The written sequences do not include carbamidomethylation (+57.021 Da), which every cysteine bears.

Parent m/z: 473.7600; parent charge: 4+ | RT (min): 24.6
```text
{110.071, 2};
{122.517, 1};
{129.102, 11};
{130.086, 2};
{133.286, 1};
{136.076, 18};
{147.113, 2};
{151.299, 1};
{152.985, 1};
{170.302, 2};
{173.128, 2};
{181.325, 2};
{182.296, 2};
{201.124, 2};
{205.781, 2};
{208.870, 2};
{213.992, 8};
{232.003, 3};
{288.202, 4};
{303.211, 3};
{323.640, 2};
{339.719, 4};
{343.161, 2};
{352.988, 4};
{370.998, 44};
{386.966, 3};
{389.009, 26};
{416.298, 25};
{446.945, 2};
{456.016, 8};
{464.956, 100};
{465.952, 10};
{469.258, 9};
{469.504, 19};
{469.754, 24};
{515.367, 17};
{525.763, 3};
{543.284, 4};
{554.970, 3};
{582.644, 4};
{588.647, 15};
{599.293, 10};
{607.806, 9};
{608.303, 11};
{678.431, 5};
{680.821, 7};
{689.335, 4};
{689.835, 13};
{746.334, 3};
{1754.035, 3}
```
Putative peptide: KTERKPSEEEYVIRK [99%]
Chemical formula: C82H138N24O27
Calculated monoisotopic mass: 1891.0163 Da
Precursor error: -2.9 ppm
Bond coverage: 8 of 14
Source protein: Rho guanine nucleotide exchange factor 6 (ARHGEF6, Q15052)
Residues: 634-648
Stretches of unproven order: E3-E9
Fragment matches:
mz,ion
416.298,y3
469.754,b8-H2O^2
469.504,prec-NH3^4
136.076,immonium Y
515.367,y4
588.647,y14^3
608.303,b10^2 13C
129.102,y1-H2O
599.293,b10-NH3^2
607.806,b10^2
469.258,prec-H2O^4
680.821,b11-NH3^2
678.431,y5
689.335,b11^2
339.719,y5^2
543.284,b9^2
582.644,b14^3
303.211,y2
554.970,y13^3
147.113,y1
130.086,y1-NH3

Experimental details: The origin of the sample is Homo sapiens. Enzyme: trypsin. The peptide ions were fragmented by HCD.